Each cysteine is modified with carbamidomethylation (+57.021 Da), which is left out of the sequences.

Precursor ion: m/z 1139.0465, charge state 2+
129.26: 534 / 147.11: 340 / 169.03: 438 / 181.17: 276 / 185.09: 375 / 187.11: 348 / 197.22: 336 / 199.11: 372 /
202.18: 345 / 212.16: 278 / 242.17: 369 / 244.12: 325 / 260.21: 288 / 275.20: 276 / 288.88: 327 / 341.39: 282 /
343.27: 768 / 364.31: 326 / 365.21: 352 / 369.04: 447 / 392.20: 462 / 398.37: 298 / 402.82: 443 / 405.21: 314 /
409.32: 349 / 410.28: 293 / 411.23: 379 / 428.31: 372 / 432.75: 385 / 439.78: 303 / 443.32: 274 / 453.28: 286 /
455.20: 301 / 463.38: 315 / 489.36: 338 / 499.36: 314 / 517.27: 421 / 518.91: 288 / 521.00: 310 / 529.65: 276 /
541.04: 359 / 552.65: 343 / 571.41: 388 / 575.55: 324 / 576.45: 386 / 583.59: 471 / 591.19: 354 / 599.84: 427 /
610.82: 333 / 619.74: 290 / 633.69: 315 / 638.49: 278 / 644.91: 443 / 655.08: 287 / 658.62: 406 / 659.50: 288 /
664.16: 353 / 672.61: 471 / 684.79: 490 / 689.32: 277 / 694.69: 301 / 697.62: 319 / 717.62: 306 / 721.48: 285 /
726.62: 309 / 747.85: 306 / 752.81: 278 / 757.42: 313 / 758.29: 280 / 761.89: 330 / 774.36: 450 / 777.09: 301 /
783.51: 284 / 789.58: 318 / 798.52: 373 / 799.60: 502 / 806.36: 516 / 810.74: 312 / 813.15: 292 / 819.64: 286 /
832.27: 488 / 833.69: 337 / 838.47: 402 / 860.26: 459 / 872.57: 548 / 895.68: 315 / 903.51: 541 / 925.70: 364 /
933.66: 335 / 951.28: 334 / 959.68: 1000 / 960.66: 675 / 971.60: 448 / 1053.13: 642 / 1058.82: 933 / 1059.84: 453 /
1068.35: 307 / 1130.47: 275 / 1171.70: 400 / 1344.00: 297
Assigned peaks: 147.11 (y_1 +K) | 343.27 (y_3 +PV) | 571.41 (y_5 +NN) | 872.57 (y_8 +SLT) | 959.68 (y_9 +S) | 1058.82 (y_10 +V) | 1171.70 (y_11 +I) | 1344.00 (y_13 +TA) | 752.81 (y_14²⁺ +C) | 925.70 (y_18²⁺) | 1053.13 (y_21²⁺ +PSA) | 428.31 (b_5) | 774.36 (b_9) | 129.26 (y_1-H2O) | 242.17 (a_3) | 672.61 (y_6 or y_13²⁺) | 1130.47 (precursor-H2O²⁺) | 960.66 (y_9 iso1) | 1059.84 (y_10 iso1)
Candidate sequences: {"DGPSAGAAM[Oxidation]CTAIVSSLTNNPVK": "secure"}
Modified residues: oxidation on M9
Theoretical neutral mass: 2276.0777 Da
Mass error: +0.3 ppm
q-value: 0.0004
Protein: Lon protease (lon, P57549)
Residues: 676-698
Measured neutral mass: 2276.078 Da
Residues whose order the peaks leave open: D1-G2, P3-A5, G6-M9, T11-A12, S16-T18, P21-V22

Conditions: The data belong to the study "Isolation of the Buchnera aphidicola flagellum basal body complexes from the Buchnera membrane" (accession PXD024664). Derived from Buchnera aphidicola str. APS (Acyrthosiphon pisum). The sample: strain: APS (symbiont of Acyrthosiphon pisum); material: Buchnera cells isolated from pea aphids; host: Acyrthosiphon pisum line LSR1, 4th instar. The protease here was trypsin. Instrument | Orbitrap Fusion. Fragment masses are of low resolution, good to about 0.5 m/z.